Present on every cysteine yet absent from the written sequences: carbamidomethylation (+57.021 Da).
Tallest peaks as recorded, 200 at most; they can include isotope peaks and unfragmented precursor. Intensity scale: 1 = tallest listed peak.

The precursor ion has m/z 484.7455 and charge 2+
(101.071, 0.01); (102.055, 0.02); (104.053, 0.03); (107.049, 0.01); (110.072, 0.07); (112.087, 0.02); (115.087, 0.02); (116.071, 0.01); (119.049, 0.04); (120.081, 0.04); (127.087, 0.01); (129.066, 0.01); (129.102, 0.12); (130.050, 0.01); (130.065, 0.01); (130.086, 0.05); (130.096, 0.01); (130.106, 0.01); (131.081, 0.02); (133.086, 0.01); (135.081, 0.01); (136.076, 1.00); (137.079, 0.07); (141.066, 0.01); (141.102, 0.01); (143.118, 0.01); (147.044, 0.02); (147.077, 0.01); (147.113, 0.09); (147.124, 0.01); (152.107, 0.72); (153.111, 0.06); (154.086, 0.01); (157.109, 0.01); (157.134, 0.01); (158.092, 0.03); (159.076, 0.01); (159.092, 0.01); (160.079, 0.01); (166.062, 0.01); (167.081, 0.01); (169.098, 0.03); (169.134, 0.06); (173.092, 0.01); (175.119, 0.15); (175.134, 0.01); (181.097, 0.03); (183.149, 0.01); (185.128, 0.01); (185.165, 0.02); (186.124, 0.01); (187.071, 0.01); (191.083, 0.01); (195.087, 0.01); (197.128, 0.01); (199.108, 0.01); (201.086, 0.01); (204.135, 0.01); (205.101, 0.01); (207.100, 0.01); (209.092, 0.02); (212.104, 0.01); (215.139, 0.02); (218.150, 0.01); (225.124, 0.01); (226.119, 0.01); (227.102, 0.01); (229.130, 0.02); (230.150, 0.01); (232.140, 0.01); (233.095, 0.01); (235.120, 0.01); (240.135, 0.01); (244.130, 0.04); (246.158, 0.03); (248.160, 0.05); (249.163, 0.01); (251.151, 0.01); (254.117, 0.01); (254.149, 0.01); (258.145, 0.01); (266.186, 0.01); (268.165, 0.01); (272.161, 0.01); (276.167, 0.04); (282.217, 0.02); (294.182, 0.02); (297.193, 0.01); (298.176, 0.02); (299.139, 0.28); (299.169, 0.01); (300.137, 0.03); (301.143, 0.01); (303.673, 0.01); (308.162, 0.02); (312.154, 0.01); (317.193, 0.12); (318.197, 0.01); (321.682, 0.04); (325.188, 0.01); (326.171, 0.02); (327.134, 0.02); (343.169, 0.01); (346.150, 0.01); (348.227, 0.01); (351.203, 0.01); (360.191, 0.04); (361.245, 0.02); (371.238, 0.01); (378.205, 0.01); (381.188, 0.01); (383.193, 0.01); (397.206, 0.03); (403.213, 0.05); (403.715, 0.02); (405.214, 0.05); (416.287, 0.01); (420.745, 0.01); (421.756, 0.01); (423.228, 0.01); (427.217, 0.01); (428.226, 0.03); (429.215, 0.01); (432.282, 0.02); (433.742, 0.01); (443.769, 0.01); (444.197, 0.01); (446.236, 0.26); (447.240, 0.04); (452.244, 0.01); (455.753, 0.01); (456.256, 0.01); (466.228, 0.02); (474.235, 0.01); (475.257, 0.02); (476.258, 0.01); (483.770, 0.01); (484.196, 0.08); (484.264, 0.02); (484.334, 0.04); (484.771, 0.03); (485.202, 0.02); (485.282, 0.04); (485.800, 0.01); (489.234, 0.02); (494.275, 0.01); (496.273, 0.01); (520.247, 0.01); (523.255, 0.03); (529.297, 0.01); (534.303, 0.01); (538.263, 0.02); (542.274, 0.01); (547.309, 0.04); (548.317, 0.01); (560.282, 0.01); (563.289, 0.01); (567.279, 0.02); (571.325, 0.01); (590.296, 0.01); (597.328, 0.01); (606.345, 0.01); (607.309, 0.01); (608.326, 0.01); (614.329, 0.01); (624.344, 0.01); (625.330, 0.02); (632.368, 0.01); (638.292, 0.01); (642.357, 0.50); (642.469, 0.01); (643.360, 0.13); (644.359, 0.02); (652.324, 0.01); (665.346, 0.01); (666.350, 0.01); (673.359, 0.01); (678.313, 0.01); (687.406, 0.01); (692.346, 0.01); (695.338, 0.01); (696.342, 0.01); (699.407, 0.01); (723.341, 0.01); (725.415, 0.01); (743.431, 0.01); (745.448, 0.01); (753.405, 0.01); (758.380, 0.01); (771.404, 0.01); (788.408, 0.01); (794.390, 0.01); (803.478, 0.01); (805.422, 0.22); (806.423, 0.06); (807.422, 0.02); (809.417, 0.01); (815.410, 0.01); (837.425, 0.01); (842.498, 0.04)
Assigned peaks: 136.076 Imm-Y | 642.357 y(5) | 299.139 a(2) | 446.236 y(4) | 805.422 y(6) | 175.119 y(1) | 643.360 y(5)+i | 317.193 y(3) | 137.079 Imm-Y+i | 806.423 y(6)+i | 403.213 y(6)^2 | 321.682 y(5)^2 | 447.240 y(4)+i | 360.191 internal YK[Crotonyl] | 428.226 y(4)-18 | 397.206 internal K[Crotonyl]EA | 158.092 y(1)-17 | 523.255 b(3) | 246.158 y(2) | 625.330 y(5)-17 | 326.171 internal K[Crotonyl]E | 403.715 y(6)^2+i | 112.087 Imm-R-17 | 102.055 Imm-E | 327.134 b(2) | 298.176 internal K[Crotonyl]E-28 | 308.162 internal K[Crotonyl]E-18 | 644.359 y(5)+2i | 229.130 y(2)-17 | 807.422 y(6)+2i | 489.234 internal YK[Crotonyl]E | 157.109 y(1)-18 | 201.086 internal EA | 318.197 y(3)+i | 624.344 y(5)-18 | 695.338 a(5) | 723.341 b(5) | 173.092 internal EA-28
Ranked matches:
1. YYK[Crotonyl]EAAR (fairly high)
Mods: crotonylation on K3; Formula: C45H65N11O13; Mass error: +0.1 ppm; Matched intensity: 53%; Protein's organism: Escherichia coli; Observed mass: 967.476 Da; Cleavage: one end was not made by the enzyme; Residues the ladder does not order: none

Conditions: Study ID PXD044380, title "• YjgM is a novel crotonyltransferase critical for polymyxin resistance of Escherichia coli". Species: Escherichia coli. Sample details: material: whole-cell protein; genotype: wild type; extract: crotonyl-lysine peptide enrichment. Enzyme: trypsin. For these measurements the instrument was Q Exactive and fragmentation was done by HCD.